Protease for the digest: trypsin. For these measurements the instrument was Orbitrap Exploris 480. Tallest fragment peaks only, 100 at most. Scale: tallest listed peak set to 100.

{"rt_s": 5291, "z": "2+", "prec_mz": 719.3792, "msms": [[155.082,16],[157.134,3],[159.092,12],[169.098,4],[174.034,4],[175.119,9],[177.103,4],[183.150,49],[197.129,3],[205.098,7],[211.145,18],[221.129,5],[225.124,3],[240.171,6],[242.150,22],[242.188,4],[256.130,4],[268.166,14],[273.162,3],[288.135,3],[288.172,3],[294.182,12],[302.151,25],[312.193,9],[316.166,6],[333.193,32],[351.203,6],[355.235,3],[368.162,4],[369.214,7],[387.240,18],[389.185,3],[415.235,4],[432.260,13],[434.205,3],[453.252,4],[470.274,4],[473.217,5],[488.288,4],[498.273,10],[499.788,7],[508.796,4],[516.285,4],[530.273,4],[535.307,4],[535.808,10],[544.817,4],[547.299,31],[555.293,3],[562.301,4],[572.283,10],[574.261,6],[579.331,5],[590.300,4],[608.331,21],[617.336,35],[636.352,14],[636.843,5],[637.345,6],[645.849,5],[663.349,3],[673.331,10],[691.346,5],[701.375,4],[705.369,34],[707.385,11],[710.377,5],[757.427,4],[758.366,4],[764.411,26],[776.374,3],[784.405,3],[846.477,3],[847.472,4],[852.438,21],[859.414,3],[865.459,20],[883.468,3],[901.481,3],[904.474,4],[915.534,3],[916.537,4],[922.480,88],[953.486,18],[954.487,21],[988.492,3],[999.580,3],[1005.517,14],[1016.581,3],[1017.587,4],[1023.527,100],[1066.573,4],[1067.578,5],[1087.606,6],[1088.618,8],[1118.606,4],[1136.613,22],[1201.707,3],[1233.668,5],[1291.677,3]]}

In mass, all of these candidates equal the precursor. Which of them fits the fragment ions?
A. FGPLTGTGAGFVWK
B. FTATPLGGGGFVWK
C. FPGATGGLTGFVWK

FGPLTGTGAGFVWK (A). Matched b and y fragment ions: 17 for A, 7 for B and 9 for C.

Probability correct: 0.99
Annotation: 155.08 [internal GP], 159.09 [imm W], 177.10 [a2], 183.15 [internal PL-CO], 205.10 [b2], 211.15 [internal PL], 268.17 [internal GPL], 294.18 [internal PLT-H2O], 302.15 [b3], 312.19 [internal PLT], 316.17 [y2-NH3], 333.19 [y2], 369.21 [internal GPLT], 387.24 [a4], 415.24 [b4], 432.26 [y3], 488.29 [a5], 498.27 [b5-H2O], 516.29 [b5], 555.29 [b6-H2O], 562.30 [y4-NH3], 579.33 [y4], 608.33 [y12-H2O^2], 617.34 [y12^2], 636.35 [y5], 636.84 [y13-H2O^2], 637.35 [y13-H2O^2 isotope], 645.85 [y13^2], 707.39 [y6], 710.38 [precursor-H2O^2], 764.41 [y7], 784.41 [b9-H2O], 865.46 [y8], 904.47 [y9-H2O], 922.48 [y9], 988.49 [b11-H2O], 1005.52 [y10-H2O], 1023.53 [y10], 1118.61 [y11-H2O], 1136.61 [y11], 1233.67 [y12]
Probable co-eluting peptide: LQIKPYTATALTFSAPAFGR, charge 3, m/z 718.40; its peaks: 175.12 [y1], 242.15 [b2], 355.24 [b3], 547.30 [y5], 705.37 [y7], 852.44 [y8], 915.53 [b8], 953.49 [y9], 1016.58 [b9], 1066.57 [y10]